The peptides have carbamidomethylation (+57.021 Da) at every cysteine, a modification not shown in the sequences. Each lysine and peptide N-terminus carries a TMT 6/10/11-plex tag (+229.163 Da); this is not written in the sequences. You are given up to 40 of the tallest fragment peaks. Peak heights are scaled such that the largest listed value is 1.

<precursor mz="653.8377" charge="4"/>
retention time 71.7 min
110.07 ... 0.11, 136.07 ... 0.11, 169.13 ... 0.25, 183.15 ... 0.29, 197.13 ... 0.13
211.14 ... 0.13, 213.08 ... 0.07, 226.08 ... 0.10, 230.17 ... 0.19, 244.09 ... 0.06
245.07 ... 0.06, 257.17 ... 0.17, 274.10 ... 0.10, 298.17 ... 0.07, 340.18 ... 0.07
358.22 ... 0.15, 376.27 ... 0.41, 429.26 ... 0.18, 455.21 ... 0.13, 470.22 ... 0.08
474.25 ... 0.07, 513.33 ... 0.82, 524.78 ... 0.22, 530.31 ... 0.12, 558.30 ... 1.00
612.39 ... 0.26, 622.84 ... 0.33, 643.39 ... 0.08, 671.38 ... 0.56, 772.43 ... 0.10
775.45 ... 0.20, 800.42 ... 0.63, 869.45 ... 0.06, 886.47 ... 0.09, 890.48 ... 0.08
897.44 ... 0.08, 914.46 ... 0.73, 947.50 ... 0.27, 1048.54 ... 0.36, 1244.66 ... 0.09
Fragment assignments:
376.27: y1 +K
513.33: y2 +H
257.17: y2(2+)
612.39: y3 +V
775.45: y4 +Y
890.48: y5 +D
947.50: y6 +G
474.25: y6(2+)
1048.54: y7 +T
524.78: y7(2+)
1244.66: y9 +PV
622.84: y9(2+)
358.22: b1 +Q
429.26: b2 +A
558.30: b3 +E
671.38: b4 +I
800.42: b5 +E
914.46: b6 +N
897.44: b6-NH3
530.31: a3
643.39: a4
772.43: a5
886.47: a6
169.13: PV-CO internal
183.15: PL-CO internal
197.13: PV internal
211.14: PL internal
213.08: DP internal
226.08: EN-H2O internal
244.09: EN internal
245.07: ED internal
274.10: TGD internal
298.17: PVT internal
340.18: PLE internal
455.21: PLED internal
470.22: PVTGD internal
110.07: immonium H
136.07: immonium Y
230.17: intact tag
Proposed peptide: QAEIENPLEDPVTGDYVHK
Estimated probability: 99%
Mods: only the fixed ones | Molecular formula: C110[13C]8H184N26[15N]2O38 | Precursor mass error: -12.2 ppm | Explained intensity: 99% | Bonds covered: 14 of 18 | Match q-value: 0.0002 | Protein match: V-type proton ATPase 116 kDa subunit a 1 (Atp6v0a1, Q9Z1G4) | Location: 206-224 | Measured neutral mass: 2611.322 Da | Residues the ladder does not order: P7-D10, P11-V12

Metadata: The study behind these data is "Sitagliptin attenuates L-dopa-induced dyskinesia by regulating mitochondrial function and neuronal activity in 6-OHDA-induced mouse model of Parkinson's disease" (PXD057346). The biological material was derived from Mus musculus. The sample: run type: fraction series; material: striatum; mixed conditions: vehicle + L-dopa and sitagliptin + L-dopa; fraction: fraction 05. Peptides were produced with trypsin as the protease. Spectra were recorded on Orbitrap Exploris 240 using HCD fragmentation.